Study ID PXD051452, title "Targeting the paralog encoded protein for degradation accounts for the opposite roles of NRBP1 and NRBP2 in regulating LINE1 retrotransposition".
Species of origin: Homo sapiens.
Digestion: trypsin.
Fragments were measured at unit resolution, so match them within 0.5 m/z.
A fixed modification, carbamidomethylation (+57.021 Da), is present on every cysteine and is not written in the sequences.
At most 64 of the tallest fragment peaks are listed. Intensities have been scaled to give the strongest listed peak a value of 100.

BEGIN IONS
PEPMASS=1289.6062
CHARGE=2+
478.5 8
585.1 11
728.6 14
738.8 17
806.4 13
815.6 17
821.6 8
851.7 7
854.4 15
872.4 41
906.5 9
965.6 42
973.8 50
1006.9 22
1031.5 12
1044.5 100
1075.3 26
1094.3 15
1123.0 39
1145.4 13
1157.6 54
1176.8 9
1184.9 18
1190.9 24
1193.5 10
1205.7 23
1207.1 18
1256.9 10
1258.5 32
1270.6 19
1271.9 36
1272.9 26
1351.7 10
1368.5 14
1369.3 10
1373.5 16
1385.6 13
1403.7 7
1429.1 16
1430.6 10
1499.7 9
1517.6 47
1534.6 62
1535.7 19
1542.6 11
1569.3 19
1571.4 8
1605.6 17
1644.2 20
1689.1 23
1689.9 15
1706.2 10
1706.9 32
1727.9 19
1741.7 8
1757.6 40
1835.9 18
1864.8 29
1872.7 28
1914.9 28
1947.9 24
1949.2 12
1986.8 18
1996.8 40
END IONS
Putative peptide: DVTSLDW(+3.99)NTNGTLLATGSYDGFAR
ID confidence: very likely
Other possibilities: n/a
PTMs: oxidation to kynurenine on W7; Formula: C111H168N30O41; Calculated monoisotopic mass: 2577.1983 Da; Error: -0.2 ppm; Intensity explained: 39%; Cleavages seen: 9 of 23; Protein: F-box-like/WD repeat-containing protein TBL1X (TBL1X, O60907); Protein positions: 290-313; Precursor neutral mass: 2577.198 Da
Identified fragments: 815.6 -> y7 | 821.6 -> b7 | 854.4 -> y8-H2O | 872.4 -> y8 | 965.6 -> y18-H2O++ | 1044.5 -> y10 | 1123.0 -> y21-H2O++ | 1157.6 -> y11 | 1270.6 -> y12 | 1403.7 -> b13-H2O | 1534.6 -> b14 | 1535.7 -> b14 iso1 | 1542.6 -> y15 | 1605.6 -> b15 | 1706.9 -> b16 | 1757.6 -> y17 | 1947.9 -> y18